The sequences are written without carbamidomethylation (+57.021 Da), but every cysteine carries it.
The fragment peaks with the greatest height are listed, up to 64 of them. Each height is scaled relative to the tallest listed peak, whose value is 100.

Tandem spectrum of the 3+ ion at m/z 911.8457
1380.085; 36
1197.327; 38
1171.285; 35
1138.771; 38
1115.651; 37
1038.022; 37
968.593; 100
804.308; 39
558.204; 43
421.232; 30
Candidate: LEPHQIQGLDFINIFPVVQWLVK
Chance of being right: 60%
Next best: something else (prob. 40%)
Precursor neutral mass: 2732.515 Da
Peak annotations: 968.59 = y8 | 1115.65 = y9

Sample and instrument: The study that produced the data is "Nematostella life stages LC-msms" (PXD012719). Origin (species): Nematostella vectensis. Digestion was done with trypsin. The mass spectrometer was Q Exactive. Fragment m/z values are singly charged equivalents where a charge could be assigned, and as recorded otherwise.